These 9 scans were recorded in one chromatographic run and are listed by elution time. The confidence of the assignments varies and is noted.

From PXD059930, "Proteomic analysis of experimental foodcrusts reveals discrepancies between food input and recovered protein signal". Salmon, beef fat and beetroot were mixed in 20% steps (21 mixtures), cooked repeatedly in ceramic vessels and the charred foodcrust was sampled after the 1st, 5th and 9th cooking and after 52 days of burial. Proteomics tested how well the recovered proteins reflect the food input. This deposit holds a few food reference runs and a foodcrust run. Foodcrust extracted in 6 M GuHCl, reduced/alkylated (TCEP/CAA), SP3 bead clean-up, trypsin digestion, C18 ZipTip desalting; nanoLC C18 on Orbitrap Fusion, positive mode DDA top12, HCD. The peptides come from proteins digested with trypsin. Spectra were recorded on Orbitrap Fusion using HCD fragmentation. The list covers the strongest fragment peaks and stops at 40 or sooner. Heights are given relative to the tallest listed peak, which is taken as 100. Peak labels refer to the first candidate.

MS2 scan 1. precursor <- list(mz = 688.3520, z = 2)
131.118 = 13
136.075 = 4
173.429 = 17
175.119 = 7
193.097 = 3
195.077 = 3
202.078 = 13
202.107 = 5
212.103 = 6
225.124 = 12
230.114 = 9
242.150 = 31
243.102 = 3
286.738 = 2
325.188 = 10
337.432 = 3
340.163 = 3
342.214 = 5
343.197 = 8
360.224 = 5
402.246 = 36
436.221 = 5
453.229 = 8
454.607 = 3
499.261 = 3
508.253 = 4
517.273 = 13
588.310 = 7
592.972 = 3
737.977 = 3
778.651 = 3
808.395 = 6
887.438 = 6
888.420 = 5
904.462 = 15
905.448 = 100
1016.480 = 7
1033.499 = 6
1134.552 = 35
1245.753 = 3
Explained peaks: 905.448 -> y8, 402.246 -> y3, 1134.552 -> y10, 242.150 -> b2, 517.273 -> y4, 225.124 -> b2-NH3, 325.188 -> b3-H2O, 230.114 -> internal-QT, 453.229 -> y8²⁺, 343.197 -> b3, 588.310 -> y5, 1016.480 -> y9-NH3, 175.119 -> y1, 212.103 -> internal-QT-H2O, 808.395 -> y7, 1033.499 -> y9, 888.420 -> y8-NH3, 136.075 -> immonium Y, 499.261 -> y4-H2O
Sequence: IQTQPGYAN(+0.98)NLR (very likely, 95%)

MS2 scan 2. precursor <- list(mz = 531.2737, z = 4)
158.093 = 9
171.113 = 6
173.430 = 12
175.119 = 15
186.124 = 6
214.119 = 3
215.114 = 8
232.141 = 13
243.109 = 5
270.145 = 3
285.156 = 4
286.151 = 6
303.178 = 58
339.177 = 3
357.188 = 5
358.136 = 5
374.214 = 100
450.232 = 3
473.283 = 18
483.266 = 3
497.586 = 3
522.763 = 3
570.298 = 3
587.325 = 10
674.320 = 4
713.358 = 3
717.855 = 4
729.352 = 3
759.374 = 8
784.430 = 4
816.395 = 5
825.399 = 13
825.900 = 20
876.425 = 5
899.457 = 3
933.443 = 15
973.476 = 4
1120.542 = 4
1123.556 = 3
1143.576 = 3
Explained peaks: 374.214 -> y4, 303.178 -> y3, 825.900 -> b15²⁺ M+1, 473.283 -> y5, 175.119 -> y1, 825.399 -> b15²⁺, 232.141 -> y2, 587.325 -> y6, 158.093 -> y1-NH3, 215.114 -> y2-NH3, 759.374 -> b14-H2O²⁺, 186.124 -> internal-VN-CO, 171.113 -> b2, 286.151 -> y3-NH3, 243.109 -> internal-NQ, 357.188 -> y4-NH3, 816.395 -> b15-H2O²⁺, 358.136 -> internal-NQD, 717.855 -> b13²⁺, 285.156 -> b3, 784.430 -> b7, 899.457 -> b8, 1143.576 -> b10, 450.232 -> b8²⁺, 570.298 -> y6-NH3, 214.119 -> internal-VN
Sequence: AVNQDKKN(+0.98)MLFSGTNVAAGR (very likely, 90%)

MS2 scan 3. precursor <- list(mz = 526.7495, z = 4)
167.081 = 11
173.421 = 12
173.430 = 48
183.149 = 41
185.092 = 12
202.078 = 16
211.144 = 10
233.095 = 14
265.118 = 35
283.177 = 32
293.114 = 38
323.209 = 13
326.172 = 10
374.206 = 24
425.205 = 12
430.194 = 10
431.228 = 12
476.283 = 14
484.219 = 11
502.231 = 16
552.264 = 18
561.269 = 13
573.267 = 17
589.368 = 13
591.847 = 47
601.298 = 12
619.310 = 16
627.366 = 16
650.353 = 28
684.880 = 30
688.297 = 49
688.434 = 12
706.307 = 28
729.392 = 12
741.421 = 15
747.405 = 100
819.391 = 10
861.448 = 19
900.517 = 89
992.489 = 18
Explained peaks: 747.405 -> y6, 688.297 -> b6-H2O, 650.353 -> y5, 706.307 -> b6, 374.206 -> y6²⁺, 861.448 -> y7, 552.264 -> y9-H2O²⁺, 992.489 -> y8, 573.267 -> b5-H2O, 502.231 -> b4-H2O, 323.209 -> internal-PPK, 561.269 -> y9²⁺, 431.228 -> y7²⁺, 729.392 -> y6-H2O, 425.205 -> y3, 601.298 -> internal-PPKYD, 430.194 -> internal-KDAD, 819.391 -> b7
Sequence: EFKDADIYEMNPPKYDK as its M+1 isotope (near certain, 99%)

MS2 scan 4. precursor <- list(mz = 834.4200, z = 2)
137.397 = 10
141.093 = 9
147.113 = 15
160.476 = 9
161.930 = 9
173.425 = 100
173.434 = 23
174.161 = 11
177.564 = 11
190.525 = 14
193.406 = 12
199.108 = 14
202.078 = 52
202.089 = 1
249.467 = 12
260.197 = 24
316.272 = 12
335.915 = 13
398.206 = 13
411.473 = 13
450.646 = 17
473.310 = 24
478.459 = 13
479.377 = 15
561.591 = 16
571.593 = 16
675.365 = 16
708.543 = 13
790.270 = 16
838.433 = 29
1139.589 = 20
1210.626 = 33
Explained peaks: 1210.626 -> y11, 838.433 -> y7, 260.197 -> y2, 473.310 -> y4, 1139.589 -> y10, 675.365 -> y6, 147.113 -> y1, 398.206 -> internal-PTQA
Sequence: MPTQASTLYSN(+0.98)NVLK (very likely, 90%) or MPTQASTLYSNN(+0.98)VLK (long shot, 5%)

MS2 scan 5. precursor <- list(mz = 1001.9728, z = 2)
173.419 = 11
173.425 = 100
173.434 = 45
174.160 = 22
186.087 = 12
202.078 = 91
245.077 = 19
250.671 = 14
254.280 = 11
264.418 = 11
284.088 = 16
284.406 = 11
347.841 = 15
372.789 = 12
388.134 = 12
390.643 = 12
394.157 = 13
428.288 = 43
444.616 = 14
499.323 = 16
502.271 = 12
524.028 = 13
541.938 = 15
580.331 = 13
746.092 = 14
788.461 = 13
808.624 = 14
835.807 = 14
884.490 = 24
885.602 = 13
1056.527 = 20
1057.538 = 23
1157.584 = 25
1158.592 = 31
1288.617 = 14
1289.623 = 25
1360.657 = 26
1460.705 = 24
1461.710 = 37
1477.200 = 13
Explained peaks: 428.288 -> y4, 1461.710 -> y15 M+1, 1158.592 -> y12 M+1, 1157.584 -> y12, 1460.705 -> y15, 884.490 -> y9, 1057.538 -> y11 M+1, 1056.527 -> y11, 499.323 -> y5, 284.088 -> b3-NH3, 1288.617 -> y13, 186.087 -> b2
Sequence: GQDEITAMTGDGVNDAPALK (very likely, 90%)

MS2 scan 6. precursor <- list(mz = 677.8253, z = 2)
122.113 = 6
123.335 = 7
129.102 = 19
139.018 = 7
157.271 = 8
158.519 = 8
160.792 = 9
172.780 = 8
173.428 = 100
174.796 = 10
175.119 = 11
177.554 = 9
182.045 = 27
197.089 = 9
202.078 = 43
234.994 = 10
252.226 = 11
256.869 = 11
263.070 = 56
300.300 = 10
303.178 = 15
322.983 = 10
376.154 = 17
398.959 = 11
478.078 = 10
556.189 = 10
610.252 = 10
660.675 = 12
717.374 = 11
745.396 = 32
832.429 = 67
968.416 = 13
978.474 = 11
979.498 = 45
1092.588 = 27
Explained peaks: 832.429 -> y9, 263.070 -> b2, 979.498 -> y10, 745.396 -> y8, 1092.588 -> y11, 376.154 -> b3, 303.178 -> y3, 175.119 -> y1, 610.252 -> b5
Sequence: N(+0.98)M(+15.99)LFSGTNVAAGR (near certain, 99%)

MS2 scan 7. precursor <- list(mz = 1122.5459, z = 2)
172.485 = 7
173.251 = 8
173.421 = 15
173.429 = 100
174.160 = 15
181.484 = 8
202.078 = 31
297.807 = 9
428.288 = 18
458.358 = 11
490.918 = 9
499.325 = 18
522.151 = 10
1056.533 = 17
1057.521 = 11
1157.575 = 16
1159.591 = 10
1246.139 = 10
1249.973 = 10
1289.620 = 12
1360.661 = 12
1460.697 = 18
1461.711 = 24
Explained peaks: 1461.711 -> y15 M+1, 1460.697 -> y15, 499.325 -> y5, 428.288 -> y4, 1056.533 -> y11, 1157.575 -> y12
Sequence: LQGQDEITAMTGDGVNDAPALK (toss-up, 60%)

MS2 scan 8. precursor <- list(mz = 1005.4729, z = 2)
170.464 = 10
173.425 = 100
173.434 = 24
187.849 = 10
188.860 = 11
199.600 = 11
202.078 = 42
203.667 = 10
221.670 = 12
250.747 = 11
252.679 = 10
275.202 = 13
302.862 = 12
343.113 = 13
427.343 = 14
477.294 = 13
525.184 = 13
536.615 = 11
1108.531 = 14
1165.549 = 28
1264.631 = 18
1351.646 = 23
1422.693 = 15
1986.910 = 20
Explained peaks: 1165.549 -> y11, 1351.646 -> y13, 1264.631 -> y12, 1422.693 -> y14, 1108.531 -> y10
Sequence: GTGGVDTASVGGIFDISN(+0.98)ADR (likely, 70%)

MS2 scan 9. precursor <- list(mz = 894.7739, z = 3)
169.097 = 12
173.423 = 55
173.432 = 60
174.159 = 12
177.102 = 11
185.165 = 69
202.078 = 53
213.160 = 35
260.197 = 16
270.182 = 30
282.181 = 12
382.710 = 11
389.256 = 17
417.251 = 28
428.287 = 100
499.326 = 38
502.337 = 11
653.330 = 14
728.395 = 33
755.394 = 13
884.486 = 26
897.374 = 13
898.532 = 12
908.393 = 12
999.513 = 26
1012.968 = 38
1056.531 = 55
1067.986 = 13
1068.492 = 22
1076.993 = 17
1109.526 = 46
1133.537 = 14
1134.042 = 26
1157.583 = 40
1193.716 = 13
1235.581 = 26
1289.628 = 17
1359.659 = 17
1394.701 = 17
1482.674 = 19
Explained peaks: 428.287 -> y4, 185.165 -> a2, 1056.531 -> y11, 1109.526 -> b10, 1157.583 -> y12, 499.326 -> y5, 1012.968 -> y20²⁺, 213.160 -> b2, 728.395 -> y7, 270.182 -> b3, 417.251 -> b4, 999.513 -> y10, 1235.581 -> y24²⁺, 1134.042 -> y22²⁺ M+1, 884.486 -> y9, 1068.492 -> y21-NH3²⁺, 1359.659 -> y14, 1394.701 -> b13, 1076.993 -> y21²⁺, 389.256 -> a4, 260.197 -> y2, 1133.537 -> y22²⁺, 1067.986 -> y21-H2O²⁺, 169.097 -> internal-AP, 282.181 -> internal-PAL
Sequence: IVGFLQGQDEITAMTGDGVNDAPALK with a sodium ion in place of a proton (+21.982 Da); the site is not settled (very likely, 90%)